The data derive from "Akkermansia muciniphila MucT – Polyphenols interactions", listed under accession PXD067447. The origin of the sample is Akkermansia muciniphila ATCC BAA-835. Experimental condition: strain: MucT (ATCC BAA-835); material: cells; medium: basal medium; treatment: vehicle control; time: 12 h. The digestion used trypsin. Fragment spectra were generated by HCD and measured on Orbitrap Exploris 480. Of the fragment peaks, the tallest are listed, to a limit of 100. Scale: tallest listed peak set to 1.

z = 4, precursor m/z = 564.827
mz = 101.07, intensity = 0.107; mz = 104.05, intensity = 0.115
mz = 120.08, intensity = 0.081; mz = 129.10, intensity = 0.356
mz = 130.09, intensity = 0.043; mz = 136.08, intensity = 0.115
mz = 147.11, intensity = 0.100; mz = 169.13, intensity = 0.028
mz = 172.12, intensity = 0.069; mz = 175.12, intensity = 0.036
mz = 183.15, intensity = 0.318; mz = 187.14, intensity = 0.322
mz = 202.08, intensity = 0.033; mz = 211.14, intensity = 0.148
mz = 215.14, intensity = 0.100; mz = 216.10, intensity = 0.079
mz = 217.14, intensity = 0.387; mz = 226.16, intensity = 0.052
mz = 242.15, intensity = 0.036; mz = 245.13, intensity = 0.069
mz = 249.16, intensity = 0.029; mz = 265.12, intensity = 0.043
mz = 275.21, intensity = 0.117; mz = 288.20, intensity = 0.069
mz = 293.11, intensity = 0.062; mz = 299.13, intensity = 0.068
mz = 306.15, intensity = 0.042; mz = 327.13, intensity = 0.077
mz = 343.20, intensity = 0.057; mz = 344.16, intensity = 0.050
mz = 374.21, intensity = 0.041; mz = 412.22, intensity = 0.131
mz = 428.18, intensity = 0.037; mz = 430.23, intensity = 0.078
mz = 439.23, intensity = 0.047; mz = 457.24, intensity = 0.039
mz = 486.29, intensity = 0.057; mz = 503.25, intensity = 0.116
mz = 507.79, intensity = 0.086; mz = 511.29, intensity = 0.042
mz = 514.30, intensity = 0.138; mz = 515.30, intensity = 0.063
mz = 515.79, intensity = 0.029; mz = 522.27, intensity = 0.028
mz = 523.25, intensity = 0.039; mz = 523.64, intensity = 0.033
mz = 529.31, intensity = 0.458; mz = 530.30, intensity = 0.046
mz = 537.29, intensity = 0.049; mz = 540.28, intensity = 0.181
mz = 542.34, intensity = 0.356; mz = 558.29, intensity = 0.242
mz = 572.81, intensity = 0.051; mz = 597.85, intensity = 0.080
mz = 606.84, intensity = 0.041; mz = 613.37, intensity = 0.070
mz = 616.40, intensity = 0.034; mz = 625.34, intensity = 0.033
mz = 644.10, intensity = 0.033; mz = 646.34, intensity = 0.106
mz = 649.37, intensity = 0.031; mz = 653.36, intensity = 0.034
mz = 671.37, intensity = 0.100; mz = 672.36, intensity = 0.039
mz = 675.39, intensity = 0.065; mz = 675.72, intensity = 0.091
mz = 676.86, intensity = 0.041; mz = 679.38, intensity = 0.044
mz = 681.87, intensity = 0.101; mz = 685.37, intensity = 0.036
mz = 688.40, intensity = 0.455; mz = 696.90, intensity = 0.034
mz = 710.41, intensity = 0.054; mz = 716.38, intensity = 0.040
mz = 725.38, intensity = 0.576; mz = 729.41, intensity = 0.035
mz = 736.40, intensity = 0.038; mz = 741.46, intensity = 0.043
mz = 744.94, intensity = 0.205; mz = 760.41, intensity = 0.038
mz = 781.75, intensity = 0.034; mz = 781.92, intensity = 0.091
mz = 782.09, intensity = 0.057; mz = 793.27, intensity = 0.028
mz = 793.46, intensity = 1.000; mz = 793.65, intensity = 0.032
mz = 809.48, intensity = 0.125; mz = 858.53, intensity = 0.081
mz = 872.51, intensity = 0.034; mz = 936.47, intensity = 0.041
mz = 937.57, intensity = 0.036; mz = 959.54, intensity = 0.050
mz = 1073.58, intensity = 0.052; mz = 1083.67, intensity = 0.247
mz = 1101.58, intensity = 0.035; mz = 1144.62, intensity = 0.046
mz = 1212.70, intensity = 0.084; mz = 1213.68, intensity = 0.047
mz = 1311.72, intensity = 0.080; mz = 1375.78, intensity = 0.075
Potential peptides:
#1 TLQSGAIPIYEPKLEELVKK | very high, 99%
PTMs: none
Formula: C104H174N24O31
Intensity explained: 59%
Backbone bonds with an ion: 12 of 19
Source protein: UDP-glucose 6-dehydrogenase (Amuc_1435, B2UKY4)
Taxon: Akkermansia muciniphila
Observed mass: 2255.279 Da
Stretches of unproven order: T1-L2, G5-A6, Y10-E11, P12-K13, L14-E15, E16-V18
Fragment annotation: y1 +K at 147.11, y2 +K at 275.21, y5 +ELV at 616.40, y7 +LE at 858.53, y9 +PK at 1083.67, y9++ at 542.34, y11 +YE at 1375.78, y11++ at 688.40, y12++ +I at 744.94, y13++ +P at 793.46, y13+++ at 529.31, b2 +TL at 215.14, b3 +Q at 343.20, b4 +S at 430.23, b6 +GA at 558.29, b7 +I at 671.37, y1-H2O at 129.10, y1-NH3 at 130.09, y10-H2O++ at 597.85, b4-H2O at 412.22, b6-H2O at 540.28, b7-H2O at 653.36, a2 at 187.14, int. IP-CO at 183.15, int. IP at 211.14, int. QS at 216.10, int. PK at 226.16, int. LQ at 242.15, int. YE-CO at 265.12, int. YE at 293.11, int. QSGA at 344.16, int. PIY at 374.21, int. PIYE at 503.25, int. PKLEEL at 710.41, imm(Q) at 101.07, imm(Y) at 136.08